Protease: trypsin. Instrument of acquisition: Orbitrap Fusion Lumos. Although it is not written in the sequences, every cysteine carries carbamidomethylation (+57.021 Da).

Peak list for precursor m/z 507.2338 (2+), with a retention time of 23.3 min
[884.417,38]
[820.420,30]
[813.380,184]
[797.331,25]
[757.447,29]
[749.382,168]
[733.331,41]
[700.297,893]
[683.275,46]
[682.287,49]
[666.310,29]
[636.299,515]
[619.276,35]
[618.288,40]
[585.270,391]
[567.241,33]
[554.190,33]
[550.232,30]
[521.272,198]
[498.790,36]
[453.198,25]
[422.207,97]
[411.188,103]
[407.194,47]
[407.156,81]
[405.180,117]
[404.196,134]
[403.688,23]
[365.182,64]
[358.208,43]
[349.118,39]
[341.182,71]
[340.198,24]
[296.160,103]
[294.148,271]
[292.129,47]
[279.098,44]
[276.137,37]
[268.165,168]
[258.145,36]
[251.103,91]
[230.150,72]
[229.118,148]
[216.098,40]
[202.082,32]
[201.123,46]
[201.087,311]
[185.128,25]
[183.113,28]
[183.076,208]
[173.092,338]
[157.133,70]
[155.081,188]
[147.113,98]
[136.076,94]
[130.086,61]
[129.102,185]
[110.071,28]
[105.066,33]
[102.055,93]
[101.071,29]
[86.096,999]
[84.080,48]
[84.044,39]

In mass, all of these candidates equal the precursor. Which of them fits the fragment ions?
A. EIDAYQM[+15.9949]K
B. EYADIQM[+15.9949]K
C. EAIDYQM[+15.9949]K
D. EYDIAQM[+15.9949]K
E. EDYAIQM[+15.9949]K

C.

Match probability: 99%
Fragment assignments:
ion	m/z
L/I immonium	86.096
y5+	700.297
y5-CH4SO+	636.299
y4+	585.270
a2+	173.092
b2+	201.087
y2+	294.148
b2-H2O+	183.076
y4-CH4SO+	521.272
y1-H2O+	129.102
y6+	813.380
y6-CH4SO+	749.382
internal ID	229.118
y3-H2O+	404.196
y3-NH3+	405.180
b4-H2O+	411.188
b3-H2O+	296.160
y1+	147.113
y3+	422.207
Y immonium	136.076
a1+	102.055
internal DY-CO	251.103
internal DYQ	407.156
y2-CH4SO+	230.150
internal AI-CO	157.133
y1-NH3+	130.086
y5-H2O+	682.287
K-NH3 immonium	84.080
internal YQ	292.129
y6++	407.194
internal ID-CO	201.123
y5-NH3+	683.275
internal DY	279.098
y3-CH4SO+	358.208
E-H2O immonium	84.044
y7+	884.417
y2-H2O+	276.137
internal DYQM[+15.9949]	554.190
y7-CH4SO+	820.420
Q immonium	101.071
internal AI	185.128